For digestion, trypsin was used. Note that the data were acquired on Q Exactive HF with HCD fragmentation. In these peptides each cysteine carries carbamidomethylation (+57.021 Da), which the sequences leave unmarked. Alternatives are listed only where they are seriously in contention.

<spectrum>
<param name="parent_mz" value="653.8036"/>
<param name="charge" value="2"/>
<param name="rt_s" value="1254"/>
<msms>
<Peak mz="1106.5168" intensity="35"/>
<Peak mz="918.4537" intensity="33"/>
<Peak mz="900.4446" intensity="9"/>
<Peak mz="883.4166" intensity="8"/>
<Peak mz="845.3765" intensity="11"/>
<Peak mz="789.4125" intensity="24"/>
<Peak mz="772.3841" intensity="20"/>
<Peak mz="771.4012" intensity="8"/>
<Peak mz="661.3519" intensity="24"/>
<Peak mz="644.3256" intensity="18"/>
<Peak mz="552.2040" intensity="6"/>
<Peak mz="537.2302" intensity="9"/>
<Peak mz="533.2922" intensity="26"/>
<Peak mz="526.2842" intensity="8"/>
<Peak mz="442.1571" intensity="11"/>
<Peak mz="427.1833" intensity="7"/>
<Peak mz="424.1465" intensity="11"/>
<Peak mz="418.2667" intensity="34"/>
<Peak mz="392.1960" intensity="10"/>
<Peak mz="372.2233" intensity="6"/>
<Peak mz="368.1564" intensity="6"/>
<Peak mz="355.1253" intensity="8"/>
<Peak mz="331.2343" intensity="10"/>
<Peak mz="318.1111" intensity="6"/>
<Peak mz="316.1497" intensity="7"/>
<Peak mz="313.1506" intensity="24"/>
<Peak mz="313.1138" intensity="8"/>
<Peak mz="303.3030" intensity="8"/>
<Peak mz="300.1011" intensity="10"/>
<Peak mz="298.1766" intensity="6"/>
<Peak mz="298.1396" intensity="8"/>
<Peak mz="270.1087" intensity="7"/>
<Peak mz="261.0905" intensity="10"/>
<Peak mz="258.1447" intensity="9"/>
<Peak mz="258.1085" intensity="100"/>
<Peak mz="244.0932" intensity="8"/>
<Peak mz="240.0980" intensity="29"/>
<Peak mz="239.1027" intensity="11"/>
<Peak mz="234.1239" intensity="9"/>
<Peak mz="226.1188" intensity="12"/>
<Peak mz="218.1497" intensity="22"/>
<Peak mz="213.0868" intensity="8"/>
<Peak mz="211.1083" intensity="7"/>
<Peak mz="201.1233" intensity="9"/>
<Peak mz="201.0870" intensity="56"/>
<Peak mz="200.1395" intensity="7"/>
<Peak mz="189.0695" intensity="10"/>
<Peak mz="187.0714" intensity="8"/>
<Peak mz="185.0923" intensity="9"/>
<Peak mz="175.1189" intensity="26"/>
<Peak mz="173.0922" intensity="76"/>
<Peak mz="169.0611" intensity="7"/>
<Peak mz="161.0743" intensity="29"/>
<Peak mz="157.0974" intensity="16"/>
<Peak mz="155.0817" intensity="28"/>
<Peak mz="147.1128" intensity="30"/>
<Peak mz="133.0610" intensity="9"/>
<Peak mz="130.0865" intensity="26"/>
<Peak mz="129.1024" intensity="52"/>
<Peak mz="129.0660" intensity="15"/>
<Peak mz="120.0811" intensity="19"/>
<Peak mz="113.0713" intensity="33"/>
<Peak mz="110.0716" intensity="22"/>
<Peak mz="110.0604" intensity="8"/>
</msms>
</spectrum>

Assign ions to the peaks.
129.1024 y1-H2O
130.0865 y1-NH3
147.1128 y1
161.0743 internal-GM-CO
169.0611 internal-EG-H2O
173.0922 a2
187.0714 internal-EG
189.0695 internal-GM
200.1395 y2-H2O
201.0870 b2
201.1233 y2-NH3
218.1497 y2
240.0980 b3-H2O
244.0932 internal-QD
258.1085 b3
261.0905 internal-ME
298.1396 internal-DSL-H2O
300.1011 internal-EGM-H2O
316.1497 internal-DSL
318.1111 internal-EGM
331.2343 y3
418.2667 y4
533.2922 y5
644.3256 y6-NH3
661.3519 y6
771.4012 y7-H2O
772.3841 y7-NH3
789.4125 y7
900.4446 y8-H2O
918.4537 y8
1106.5168 y10

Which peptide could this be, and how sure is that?
AEGMEQQDSLAK, 99%

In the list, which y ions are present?
y1, y2, y3, y4, y5, y6, y7, y8 and y10.

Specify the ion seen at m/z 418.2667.
The identity of the m/z 418.2667 peak is y4: the last 4 residues (SLAK), charge 1+.

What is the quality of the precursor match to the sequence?
The deviation from the calculated m/z of 653.8008 is +4.3 ppm.

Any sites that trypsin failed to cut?
The peptide contains none.